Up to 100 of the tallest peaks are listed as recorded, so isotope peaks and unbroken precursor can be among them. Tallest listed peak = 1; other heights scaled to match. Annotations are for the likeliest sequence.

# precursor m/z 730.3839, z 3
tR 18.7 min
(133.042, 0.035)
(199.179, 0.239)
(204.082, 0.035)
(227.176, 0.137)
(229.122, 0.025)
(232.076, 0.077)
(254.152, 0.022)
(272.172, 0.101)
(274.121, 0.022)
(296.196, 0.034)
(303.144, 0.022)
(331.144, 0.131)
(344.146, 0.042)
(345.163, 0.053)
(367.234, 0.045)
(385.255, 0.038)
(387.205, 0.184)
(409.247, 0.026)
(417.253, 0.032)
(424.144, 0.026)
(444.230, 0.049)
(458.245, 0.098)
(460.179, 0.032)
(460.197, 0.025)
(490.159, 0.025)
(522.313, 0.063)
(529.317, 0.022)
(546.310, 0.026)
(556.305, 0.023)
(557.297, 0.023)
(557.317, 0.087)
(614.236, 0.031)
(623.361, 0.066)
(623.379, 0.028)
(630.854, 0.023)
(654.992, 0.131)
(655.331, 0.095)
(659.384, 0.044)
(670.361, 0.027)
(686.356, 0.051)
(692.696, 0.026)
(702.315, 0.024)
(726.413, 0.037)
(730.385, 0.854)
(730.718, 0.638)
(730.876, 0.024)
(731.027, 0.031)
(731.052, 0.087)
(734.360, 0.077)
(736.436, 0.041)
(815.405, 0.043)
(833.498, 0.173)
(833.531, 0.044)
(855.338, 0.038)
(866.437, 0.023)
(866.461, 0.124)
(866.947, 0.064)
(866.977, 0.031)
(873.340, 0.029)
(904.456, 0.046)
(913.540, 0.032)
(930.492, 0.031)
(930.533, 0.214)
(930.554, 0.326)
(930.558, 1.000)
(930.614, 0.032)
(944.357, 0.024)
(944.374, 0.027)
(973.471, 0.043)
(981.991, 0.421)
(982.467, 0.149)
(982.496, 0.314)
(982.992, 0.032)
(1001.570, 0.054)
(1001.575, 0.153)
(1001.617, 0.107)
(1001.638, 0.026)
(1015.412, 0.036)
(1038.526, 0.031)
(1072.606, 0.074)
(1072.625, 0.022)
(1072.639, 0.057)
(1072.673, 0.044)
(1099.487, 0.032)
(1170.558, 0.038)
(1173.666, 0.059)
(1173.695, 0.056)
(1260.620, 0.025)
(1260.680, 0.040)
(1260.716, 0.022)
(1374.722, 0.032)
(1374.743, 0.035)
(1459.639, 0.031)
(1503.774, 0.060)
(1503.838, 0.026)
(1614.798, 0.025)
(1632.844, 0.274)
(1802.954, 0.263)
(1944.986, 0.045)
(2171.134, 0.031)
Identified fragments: 133.042 imm. C(cam); 199.179 a2; 204.082 int. C(+57.02)A-CO; 227.176 b2; 232.076 int. C(+57.02)A; 272.172 y2; 274.121 int. IC(+57.02); 331.144 int. C(+57.02)AV; 385.255 y3; 387.205 b3; 409.247 int. PPLT; 417.253 y7++; 444.230 int. IC(+57.02)AV; 458.245 b4; 522.313 y4; 529.317 a5; 557.317 b5; 623.361 y5; 630.854 y12++; 654.992 y18+++; 655.331 y18+++ M+1; 659.384 int. PPLTHI; 686.356 b6; 730.385 p+++; 730.718 p+++ M+1; 731.052 p+++ M+2; 736.436 y6; 815.405 b7; 833.498 y7; 866.461 y16++; 913.540 y8-NH3; 930.554 y8; 973.471 y18-NH3++; 981.991 y18++; 982.496 y18++ M+1; 982.992 y18++ M+2; 1001.575 y9; 1038.526 y19++; 1072.625 y10; 1099.487 b10-H2O; 1170.558 b11-H2O; 1173.666 y11; 1260.716 y12; 1374.743 y13; 1503.774 y14; 1614.798 y15-H2O; 1632.844 y15; 1802.954 y17; 1944.986 y18-H2O
ID: IIC(+57.02)AVEENSTAAPPLTHIPR
P(correct): 99%
Chemical formula: C95H157N27O30S
Calculated mass: 2188.1310 Da
Precursor mass error: -0.5 ppm
Share of listed intensity explained: 66%
Bonds covered: 18 of 19
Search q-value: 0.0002

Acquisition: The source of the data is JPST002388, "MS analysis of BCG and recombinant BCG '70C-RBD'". The sample: organism: Mycobacterium bovis BCG; medium: Sauton medium; extract: SDS-PAGE gel band, in-gel trypsin digest. Enzymatic digestion was performed using trypsin. Spectrometer: TripleTOF 5600.